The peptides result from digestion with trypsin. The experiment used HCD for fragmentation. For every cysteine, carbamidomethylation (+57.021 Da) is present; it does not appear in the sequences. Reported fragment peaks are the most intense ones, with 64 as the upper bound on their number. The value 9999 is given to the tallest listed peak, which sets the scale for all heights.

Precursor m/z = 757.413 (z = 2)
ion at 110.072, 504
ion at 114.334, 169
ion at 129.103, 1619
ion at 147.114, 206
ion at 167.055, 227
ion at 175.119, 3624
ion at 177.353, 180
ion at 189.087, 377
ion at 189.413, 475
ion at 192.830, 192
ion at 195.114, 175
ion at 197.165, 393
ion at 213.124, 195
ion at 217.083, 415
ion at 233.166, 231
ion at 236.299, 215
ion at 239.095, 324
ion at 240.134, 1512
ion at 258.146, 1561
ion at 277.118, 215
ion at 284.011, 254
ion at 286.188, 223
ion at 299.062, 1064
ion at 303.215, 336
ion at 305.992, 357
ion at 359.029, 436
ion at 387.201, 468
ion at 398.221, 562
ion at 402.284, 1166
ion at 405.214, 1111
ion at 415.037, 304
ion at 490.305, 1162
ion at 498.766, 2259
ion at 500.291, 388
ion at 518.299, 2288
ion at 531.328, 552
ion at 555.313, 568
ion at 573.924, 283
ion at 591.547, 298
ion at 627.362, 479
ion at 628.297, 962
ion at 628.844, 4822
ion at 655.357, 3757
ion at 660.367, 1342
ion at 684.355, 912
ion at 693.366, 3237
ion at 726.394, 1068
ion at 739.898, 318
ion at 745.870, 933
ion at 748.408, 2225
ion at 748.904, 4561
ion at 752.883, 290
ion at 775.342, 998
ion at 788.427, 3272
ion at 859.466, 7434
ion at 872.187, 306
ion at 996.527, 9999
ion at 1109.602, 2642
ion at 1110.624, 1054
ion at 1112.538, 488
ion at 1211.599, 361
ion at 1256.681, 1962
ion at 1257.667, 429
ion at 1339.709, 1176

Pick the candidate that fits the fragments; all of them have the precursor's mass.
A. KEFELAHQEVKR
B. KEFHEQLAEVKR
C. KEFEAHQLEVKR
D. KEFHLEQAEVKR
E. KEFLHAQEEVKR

Chosen: E (KEFLHAQEEVKR). A count of matched b and y ions gives 14 for A, 14 for B, 14 for C, 16 for D and 22 for E.

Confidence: 99%
Assignments: 175.119 is y1 | 303.215 is y2 | 402.284 is y3 | 531.328 is y4 | 660.367 is y5 | 788.427 is y6 | 859.466 is y7 | 996.527 is y8 | 498.766 is y8++ | 1109.602 is y9 | 555.313 is y9++ | 1256.681 is y10 | 628.844 is y10++ | 693.366 is y11++ | 258.146 is b2 | 405.214 is b3 | 518.299 is b4 | 655.357 is b5 | 726.394 is b6 | 1112.538 is b9 | 1211.599 is b10 | 1339.709 is b11 | 286.188 is y2-NH3 | 684.355 is y11-H2O++ | 240.134 is b2-H2O | 387.201 is b3-H2O | 500.291 is b4-H2O | 490.305 is a4 | 627.362 is a5 | 748.408 is p-H2O++ | 748.904 is p-NH3++ | 277.118 is int(EF) | 398.221 is int(FLH) | 110.072 is imm(H)